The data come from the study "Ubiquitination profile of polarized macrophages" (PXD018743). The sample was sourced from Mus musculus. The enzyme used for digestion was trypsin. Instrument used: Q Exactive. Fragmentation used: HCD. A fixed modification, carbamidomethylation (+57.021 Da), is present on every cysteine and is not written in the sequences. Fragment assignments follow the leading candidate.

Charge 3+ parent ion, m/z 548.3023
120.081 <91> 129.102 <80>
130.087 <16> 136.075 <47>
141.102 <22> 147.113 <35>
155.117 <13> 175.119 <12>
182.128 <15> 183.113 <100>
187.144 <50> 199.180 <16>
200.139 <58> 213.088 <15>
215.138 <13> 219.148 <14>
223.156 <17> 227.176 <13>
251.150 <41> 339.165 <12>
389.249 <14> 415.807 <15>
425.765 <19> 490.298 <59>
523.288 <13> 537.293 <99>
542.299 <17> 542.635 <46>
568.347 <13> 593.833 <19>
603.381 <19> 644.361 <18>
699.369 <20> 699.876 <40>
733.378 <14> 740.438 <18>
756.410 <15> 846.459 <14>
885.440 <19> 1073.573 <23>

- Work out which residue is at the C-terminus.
  Lysine (K).

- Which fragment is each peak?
  immonium F 120.081
y1-H2O 129.102
y1-NH3 130.087
y1 147.113
TI-CO internal 187.144
a2 200.139
TI internal 215.138
HI-CO internal 223.156
HI internal 251.150
b3-NH3 339.165
y2 389.249
y3 490.298
y8^2 537.293
parent-H2O^3 542.299
parent-NH3^3 542.635
y9^2 593.833
y4 603.381
y10^2 644.361
y11-H2O^2 699.369
y11-NH3^2 699.876
y5 740.438
b7-H2O 756.410
b8-H2O 885.440
y8 1073.573

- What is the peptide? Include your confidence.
  QVQTIGFEHITK(gg)K (near certain)

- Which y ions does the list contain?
  y1, y2, y3, y4, y5, y8, y9 and y10.

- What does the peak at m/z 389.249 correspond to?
  The m/z 389.249 peak is y2, meaning the last 2 residues (KK), charge 1+.

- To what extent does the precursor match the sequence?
  We calculate m/z 548.3019, so the error is +0.7 ppm.

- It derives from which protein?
  Tubulin-specific chaperone E (Tbce, Q8CIV8), residues 110 to 122.